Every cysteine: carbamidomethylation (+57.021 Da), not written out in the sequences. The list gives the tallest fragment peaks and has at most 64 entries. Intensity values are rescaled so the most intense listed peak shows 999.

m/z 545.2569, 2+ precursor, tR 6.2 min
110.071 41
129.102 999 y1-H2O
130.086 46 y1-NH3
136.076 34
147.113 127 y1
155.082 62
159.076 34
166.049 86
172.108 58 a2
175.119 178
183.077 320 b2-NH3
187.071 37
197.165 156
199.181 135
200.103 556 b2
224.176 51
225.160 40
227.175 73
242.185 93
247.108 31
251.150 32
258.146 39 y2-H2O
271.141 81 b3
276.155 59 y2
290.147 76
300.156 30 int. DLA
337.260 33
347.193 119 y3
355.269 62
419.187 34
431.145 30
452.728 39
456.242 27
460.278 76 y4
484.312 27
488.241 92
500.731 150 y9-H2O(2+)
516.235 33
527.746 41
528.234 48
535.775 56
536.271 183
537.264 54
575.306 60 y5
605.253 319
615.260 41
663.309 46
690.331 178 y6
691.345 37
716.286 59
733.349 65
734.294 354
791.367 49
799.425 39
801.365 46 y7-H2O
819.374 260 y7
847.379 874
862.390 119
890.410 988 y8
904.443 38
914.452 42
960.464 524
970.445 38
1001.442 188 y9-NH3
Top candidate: AQAEDDLAEK (0.99)
Elemental formula: C44H72N12O20
Calculated monoisotopic mass: 1088.4986 Da
Error: +0.6 ppm
Intensity explained: 49%
Order not fixed by the main ion series: A1-Q2
Probable co-eluting peptide: KLLEGEEDR (2+), giving 175.119 [y1]; 242.185 [b2]; 290.147 [y2]; 355.269 [b3]; 419.187 [y3]; 484.312 [b4]; 605.253 [y5]; 734.294 [y6]; 799.425 [b7]; 847.379 [y7]; 914.452 [b8]; 960.464 [y8]

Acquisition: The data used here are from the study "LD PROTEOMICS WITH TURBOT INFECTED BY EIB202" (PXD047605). Taxon: Scophthalmus maximus. Conditions of this sample: material: liver lipid droplets; time: 48 hours post-injection; treatment: PBS injection (control). Protease for the digest: trypsin. Instrument: Q Exactive HF; fragmentation: HCD.